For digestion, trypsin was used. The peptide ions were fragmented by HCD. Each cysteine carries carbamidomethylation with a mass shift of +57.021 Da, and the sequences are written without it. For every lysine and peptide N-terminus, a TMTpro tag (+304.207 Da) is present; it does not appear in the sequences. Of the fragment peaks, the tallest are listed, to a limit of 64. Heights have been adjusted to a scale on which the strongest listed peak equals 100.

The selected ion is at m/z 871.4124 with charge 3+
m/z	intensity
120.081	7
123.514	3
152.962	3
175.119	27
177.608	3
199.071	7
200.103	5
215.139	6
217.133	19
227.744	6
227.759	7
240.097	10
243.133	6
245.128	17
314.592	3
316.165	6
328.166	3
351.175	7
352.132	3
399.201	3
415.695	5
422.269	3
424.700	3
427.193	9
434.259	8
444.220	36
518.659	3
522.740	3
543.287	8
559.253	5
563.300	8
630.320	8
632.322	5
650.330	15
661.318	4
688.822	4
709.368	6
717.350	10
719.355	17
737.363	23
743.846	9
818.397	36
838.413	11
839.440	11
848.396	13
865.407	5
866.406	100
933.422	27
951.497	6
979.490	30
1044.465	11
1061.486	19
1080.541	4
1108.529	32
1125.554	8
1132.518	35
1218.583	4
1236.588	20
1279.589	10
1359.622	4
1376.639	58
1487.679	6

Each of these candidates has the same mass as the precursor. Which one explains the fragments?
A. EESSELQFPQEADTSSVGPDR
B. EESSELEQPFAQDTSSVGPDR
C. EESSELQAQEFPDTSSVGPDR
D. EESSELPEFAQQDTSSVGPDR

B
Counting the matched b and y ions gives 13 for A, 20 for B, 13 for C and 14 for D.

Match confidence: confident
Labelled peaks: Imm-F = 120.08, y1 = 175.12, internal-AQ = 200.10, internal-EL-28 = 215.14, internal-PF-28 = 217.13, internal-EL = 243.13, internal-PF = 245.13, internal-PFA = 316.17, y4-17 = 427.19, b1 = 434.26, y4 = 444.22, y5 = 543.29, internal-PFAQD = 559.25, b2 = 563.30, y6 = 630.32, b3-18 = 632.32, b3 = 650.33, y13(2+) = 688.82, a4 = 709.37, y7 = 717.35, b4-18 = 719.36, b4 = 737.36, y14-18(2+) = 743.85, y8 = 818.40, a5 = 838.41, b5-18 = 848.40, p-18(3+) = 865.41, b5 = 866.41, y9 = 933.42, a6 = 951.50, b6 = 979.49, y10-17 = 1044.47, y10 = 1061.49, a7 = 1080.54, b7 = 1108.53, y11 = 1132.52, b8-18 = 1218.58, b8 = 1236.59, y12 = 1279.59, y13-17 = 1359.62, y13 = 1376.64, y14-17 = 1487.68